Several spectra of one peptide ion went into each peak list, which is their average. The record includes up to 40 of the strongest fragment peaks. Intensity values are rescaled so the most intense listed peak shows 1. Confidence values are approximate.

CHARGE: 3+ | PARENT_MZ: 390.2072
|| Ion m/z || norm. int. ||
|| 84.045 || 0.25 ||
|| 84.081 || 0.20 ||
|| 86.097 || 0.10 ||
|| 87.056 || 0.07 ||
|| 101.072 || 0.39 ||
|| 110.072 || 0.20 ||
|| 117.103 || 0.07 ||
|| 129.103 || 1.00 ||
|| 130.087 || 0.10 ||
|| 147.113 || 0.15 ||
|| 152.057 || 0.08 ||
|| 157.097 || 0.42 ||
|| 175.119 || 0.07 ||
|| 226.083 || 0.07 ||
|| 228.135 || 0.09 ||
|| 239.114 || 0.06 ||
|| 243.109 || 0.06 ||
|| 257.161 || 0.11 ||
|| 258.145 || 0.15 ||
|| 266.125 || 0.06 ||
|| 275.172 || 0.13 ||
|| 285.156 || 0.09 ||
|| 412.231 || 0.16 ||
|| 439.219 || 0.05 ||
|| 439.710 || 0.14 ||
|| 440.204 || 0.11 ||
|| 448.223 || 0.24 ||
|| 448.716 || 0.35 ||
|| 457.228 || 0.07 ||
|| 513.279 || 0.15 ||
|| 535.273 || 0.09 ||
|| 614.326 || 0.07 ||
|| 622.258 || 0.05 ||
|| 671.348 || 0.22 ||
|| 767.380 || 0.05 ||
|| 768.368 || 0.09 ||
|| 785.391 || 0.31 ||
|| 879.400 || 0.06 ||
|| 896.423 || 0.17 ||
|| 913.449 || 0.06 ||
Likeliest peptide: VGVQNGTTHQK
Match probability: 99%
Competing matches: none in contention
Mods: none; Intensity explained: 88%; Protein: Putative ABC transporter arginine-binding protein 2 (artI, P30859); Taxon: Escherichia coli; Order taken from the database: none
Identified fragments:
- Q-NH3 immonium, 84.05
- K-NH3 immonium, 84.08
- N immonium, 87.06
- Q immonium, 101.07
- H immonium, 110.07
- a2, 129.10
- y1-NH3, 130.09
- y1, 147.11
- b2, 157.10
- int. VQ, 228.14
- int. TH, 239.11
- int. QN, 243.11
- y2-H2O, 257.16
- y2-NH3, 258.15
- int. HQ, 266.13
- y2, 275.17
- int. GVQ, 285.16
- y3, 412.23
- y8-H2O(2+), 448.22
- y8-NH3(2+), 448.72
- y8(2+), 457.23
- y4, 513.28
- y10(2+), 535.27
- y5, 614.33
- y6, 671.35
- y7-H2O, 767.38
- y7-NH3, 768.37
- y7, 785.39
- y8-NH3, 896.42
- y8, 913.45

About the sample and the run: Species of origin: Escherichia coli. Frag. method: HCD.